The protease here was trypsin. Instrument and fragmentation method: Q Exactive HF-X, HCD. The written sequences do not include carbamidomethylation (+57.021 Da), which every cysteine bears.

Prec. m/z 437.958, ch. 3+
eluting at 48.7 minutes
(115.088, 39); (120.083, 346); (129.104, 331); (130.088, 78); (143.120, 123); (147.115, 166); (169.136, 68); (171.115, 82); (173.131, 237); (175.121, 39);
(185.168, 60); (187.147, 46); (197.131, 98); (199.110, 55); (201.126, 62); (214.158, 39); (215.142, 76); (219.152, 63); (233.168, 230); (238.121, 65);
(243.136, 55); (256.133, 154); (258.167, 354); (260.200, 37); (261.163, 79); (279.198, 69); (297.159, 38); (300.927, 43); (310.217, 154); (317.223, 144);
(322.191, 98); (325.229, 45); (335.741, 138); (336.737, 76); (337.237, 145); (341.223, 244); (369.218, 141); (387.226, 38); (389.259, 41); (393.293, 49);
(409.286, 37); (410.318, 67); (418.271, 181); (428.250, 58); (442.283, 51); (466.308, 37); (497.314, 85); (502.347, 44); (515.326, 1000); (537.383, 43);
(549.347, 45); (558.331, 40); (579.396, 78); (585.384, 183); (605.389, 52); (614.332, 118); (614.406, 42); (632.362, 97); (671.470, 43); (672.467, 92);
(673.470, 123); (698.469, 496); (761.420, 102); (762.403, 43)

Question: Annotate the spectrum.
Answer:
y1+ +K 147.115
y2+ +I 260.200
y3+ +G 317.223
y4+ +T 418.271
y5+ +P 515.326
y5++ 258.167
b2+ +FL 261.163
b3+ +K 389.259
b5+ +PV 585.384
b6+ +L 698.469
y1-H2O+ 129.104
y1-NH3+ 130.088
y4-NH3++ 201.126
y5-H2O+ 497.314
b6-NH3++ 341.223
a2+ 233.168
internal-GI-CO 143.120
internal-PV-CO 169.136
internal-GI 171.115
internal-PV 197.131
internal-PT 199.110
internal-PTG-H2O 238.121
internal-PTG 256.133
internal-PVL 310.217
internal-KPV 325.229
internal-PTGI 369.218
internal-PVLV 409.286
immonium F 120.083

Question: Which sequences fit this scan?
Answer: FLKPVLVPTGIK
Probability correct: 0.99

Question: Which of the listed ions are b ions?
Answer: b2, b3, b5 and b6.

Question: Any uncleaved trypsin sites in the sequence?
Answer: Count: 0.

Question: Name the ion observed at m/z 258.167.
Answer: The ion y5++ accounts for m/z 258.167: the last 5 residues (PTGIK), charge 2+.

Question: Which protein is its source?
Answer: dUTP diphosphatase (MX635_08870, A0AAW8RC98, Carnobacterium divergens), residues 72 to 83 (shared; other genes: 1).